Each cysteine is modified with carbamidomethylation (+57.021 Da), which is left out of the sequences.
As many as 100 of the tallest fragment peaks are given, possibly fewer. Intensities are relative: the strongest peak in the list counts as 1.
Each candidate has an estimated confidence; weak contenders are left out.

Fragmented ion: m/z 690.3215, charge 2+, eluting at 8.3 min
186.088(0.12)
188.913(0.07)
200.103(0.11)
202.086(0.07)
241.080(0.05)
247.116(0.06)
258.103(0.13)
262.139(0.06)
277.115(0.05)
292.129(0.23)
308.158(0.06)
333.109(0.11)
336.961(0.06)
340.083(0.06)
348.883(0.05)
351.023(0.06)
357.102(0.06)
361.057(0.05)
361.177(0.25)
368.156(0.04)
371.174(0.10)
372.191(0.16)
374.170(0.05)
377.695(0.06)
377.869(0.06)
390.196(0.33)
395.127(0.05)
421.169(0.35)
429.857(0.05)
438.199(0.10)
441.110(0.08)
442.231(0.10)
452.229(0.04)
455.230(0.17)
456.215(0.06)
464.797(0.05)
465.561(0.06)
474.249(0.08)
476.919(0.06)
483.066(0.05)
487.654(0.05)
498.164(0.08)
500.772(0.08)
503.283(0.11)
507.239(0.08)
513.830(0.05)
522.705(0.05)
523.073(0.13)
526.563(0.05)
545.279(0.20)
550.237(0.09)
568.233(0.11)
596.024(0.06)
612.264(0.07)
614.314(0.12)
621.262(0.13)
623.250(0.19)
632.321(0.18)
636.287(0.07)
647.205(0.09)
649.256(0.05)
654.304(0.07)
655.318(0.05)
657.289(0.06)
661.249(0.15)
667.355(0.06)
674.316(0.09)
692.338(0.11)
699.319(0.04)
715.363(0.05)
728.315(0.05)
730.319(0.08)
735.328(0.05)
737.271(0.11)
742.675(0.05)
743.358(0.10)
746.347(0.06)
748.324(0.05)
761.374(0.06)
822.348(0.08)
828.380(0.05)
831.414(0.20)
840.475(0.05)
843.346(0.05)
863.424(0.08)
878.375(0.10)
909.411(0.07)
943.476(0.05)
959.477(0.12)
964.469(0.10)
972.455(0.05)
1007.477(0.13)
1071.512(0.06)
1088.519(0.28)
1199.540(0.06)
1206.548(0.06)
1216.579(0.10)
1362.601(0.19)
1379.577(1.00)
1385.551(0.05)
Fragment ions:
- 262.139: y2
- 292.129: b2
- 372.191: y3-H2O
- 390.196: y3
- 421.169: b3
- 442.231: internal AQEL
- 503.283: y4
- 614.314: y5-H2O
- 632.321: y5
- 730.319: b6-H2O
- 743.358: y6-NH3
- 748.324: b6
- 831.414: y7
- 959.477: y8
- 1088.519: y9
- 1199.540: y10-NH3
- 1216.579: y10
Best hit: YQEQAQELQDK (confidence 99%)
PTMs: none
Chemical formula: C58H90N16O23
Theoretical neutral mass: 1378.6365 Da
Mass error: -5.8 ppm
Matched intensity: 26%
Measured neutral mass: 1378.628 Da

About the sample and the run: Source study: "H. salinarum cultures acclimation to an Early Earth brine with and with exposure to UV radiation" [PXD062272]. The sample was taken from Halobacterium salinarum NRC-1. Recorded for this sample: strain: NRC-1; material: cell envelope extract; extract: cell envelope proteins, tryptic digest. Enzyme: trypsin. Mass spectrometer used: maXis.